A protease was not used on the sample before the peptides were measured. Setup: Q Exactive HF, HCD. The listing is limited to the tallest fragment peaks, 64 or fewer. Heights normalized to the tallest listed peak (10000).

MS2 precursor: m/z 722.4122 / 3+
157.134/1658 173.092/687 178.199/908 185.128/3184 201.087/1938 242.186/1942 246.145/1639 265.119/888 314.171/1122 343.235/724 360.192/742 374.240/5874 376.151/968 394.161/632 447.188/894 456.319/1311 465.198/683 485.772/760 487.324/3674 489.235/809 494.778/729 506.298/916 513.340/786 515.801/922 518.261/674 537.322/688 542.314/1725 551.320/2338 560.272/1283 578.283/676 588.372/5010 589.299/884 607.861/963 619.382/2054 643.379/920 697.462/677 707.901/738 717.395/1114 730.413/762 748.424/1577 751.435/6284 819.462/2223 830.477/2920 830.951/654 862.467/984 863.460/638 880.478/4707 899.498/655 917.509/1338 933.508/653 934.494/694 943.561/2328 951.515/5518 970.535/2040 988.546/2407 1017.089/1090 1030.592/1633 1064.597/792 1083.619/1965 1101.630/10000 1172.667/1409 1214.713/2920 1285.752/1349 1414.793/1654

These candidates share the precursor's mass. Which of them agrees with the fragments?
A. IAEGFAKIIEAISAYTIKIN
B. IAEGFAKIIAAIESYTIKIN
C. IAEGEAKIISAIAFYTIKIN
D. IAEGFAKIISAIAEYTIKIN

D = IAEGFAKIISAIAEYTIKIN. Matched b and y ions: 15 for A, 15 for B, 12 for C and 26 for D.

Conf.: almost certain
Identified fragments: 246.145 (y2+); 374.240 (y3+); 487.324 (y4+); 588.372 (y5+); 751.435 (y6+); 880.478 (y7+); 951.515 (y8+); 1064.597 (y9+); 185.128 (b2+); 314.171 (b3+); 518.261 (b5+); 589.299 (b6+); 717.395 (b7+); 830.477 (b8+); 943.561 (b9+); 1030.592 (b10+); 515.801 (b10++); 1101.630 (b11+); 551.320 (b11++); 1214.713 (b12+); 607.861 (b12++); 1285.752 (b13+); 643.379 (b13++); 1414.793 (b14+); 707.901 (b14++); 1017.089 (b19++); 862.467 (y7-H2O+); 933.508 (y8-H2O+); 934.494 (y8-NH3+); 1083.619 (b11-H2O+); 542.314 (b11-H2O++); 830.951 (b16-H2O++); 157.134 (a2+); 173.092 (int AE-CO); 201.087 (int AE); 242.186 (int KI); 265.119 (int YT); 343.235 (int TIK); 376.151 (int EYT-H2O); 394.161 (int EYT); 456.319 (int TIKI); 465.198 (int AEYT); 506.298 (int YTIK)